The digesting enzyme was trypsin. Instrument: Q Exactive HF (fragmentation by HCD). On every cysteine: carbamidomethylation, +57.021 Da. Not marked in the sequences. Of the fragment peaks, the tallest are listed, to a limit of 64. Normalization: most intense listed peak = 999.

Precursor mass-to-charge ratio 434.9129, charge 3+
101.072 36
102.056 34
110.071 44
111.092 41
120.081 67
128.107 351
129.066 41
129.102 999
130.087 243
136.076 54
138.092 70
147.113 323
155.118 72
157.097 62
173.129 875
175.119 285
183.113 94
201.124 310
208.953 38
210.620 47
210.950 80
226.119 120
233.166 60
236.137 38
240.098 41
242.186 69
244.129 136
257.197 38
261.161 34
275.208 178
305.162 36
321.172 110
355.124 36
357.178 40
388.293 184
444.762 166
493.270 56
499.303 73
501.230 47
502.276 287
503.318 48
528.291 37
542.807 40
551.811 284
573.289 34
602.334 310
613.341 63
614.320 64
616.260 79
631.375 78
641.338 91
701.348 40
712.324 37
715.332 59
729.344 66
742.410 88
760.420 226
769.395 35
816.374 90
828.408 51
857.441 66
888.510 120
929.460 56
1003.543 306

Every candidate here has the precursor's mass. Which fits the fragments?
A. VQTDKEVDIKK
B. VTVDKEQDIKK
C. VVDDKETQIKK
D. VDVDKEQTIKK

Best fit: B

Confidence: 99%
Fragment ions: {"y1-H2O": 129.10, "a2": 173.13, "y1": 147.11, "b2": 201.12, "y10++": 602.33, "y8": 1003.54, "y8++": 502.28, "y9++": 551.81, "y1-NH3": 130.09, "y6": 760.42, "y3": 388.29, "y2": 275.21, "y7++": 444.76, "internal DK": 244.13, "y7": 888.51, "b2-H2O": 183.11, "y6-H2O": 742.41, "y5": 631.38, "internal IK": 242.19, "y8-H2O++": 493.27, "y4": 503.32, "internal DKEQ": 501.23, "y9-H2O++": 542.81, "internal QDI": 357.18, "y2-H2O": 257.20, "Imm-Q": 101.07, "Imm-E": 102.06}